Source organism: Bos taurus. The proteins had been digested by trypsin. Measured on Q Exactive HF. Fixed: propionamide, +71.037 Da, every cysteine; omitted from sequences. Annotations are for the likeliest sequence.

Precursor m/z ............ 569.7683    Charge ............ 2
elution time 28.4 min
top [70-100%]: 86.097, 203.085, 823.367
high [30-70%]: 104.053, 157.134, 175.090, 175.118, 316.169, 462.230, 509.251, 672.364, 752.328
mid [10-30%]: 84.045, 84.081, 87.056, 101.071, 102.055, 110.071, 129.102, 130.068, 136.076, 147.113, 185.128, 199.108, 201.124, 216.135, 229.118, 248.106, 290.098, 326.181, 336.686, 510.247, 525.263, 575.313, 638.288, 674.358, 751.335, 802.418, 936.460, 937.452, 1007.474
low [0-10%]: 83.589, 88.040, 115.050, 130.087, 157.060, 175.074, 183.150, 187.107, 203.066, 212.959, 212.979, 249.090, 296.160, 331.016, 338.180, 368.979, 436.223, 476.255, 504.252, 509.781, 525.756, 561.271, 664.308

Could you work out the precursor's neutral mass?
Applying (m/z − 1.00728) × 2 yields 1137.522 Da.

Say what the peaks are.
y1 +R at 175.12, y2 +Y at 338.18, y4 +GN at 509.25, y5 +E at 638.29, y6 +N at 752.33, y7 +A at 823.37, y8 +L at 936.46, y9 +A at 1007.47, y9++ at 504.25, b2 +MA at 203.09, b3 +L at 316.17, a2 at 175.09, internal AL-CO at 157.13, internal AL at 185.13, E-H2O immonium at 84.05, L/I immonium at 86.10, N immonium at 87.06, E immonium at 102.06, M immonium at 104.05, Y immonium at 136.08

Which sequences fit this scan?
MALANEGNYR
Confidence: secure

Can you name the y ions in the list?
y1, y2, y4, y5, y6, y7, y8 and y9.

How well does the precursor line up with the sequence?
Calculated m/z 569.7691 implies an error of -1.4 ppm.